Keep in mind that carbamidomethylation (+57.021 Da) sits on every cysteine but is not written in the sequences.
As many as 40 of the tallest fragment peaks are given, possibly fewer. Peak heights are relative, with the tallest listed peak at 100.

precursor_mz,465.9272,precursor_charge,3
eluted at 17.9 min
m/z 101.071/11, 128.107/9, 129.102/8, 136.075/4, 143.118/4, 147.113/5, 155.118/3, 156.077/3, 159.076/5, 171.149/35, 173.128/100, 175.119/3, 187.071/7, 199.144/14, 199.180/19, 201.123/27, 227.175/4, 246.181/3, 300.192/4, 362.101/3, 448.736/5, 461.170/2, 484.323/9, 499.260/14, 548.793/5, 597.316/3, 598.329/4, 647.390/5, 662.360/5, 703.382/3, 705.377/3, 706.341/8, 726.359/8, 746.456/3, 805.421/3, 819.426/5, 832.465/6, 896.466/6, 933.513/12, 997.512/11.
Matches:
1. TVVVTGVE[+14.0157]M[+15.9949]FRK (confidence 0.35)
Fragment ions:
- y1-H2O, 129.102
- y1, 147.113
- TG internal, 159.076
- VV-CO internal, 171.149
- a2, 173.128
- VV internal, 199.144
- b2, 201.123
- b3, 300.192
- y7++, 448.736
- y8++, 499.260
- y9++, 548.793
- y4, 597.316
- y10++, 598.329
- y7-CH4SO, 832.465
- y7, 896.466
- y8-CH4SO, 933.513
- y8, 997.512

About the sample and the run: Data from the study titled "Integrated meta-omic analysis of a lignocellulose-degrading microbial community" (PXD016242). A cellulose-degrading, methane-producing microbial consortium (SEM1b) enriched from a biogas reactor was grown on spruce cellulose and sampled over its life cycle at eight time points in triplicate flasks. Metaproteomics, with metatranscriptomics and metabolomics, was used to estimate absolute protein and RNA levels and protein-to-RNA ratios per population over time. The sample: organism: SEM1b microbial consortium (Ruminiclostridium thermocellum, Coprothermobacter proteolyticus, Methanothermobacter thermautotrophicus and others); material: cells from culture; medium: spruce cellulose medium; time: 13 h. Peptides were generated by digestion with trypsin. The instrument in this experiment was Q Exactive; ions were fragmented by HCD.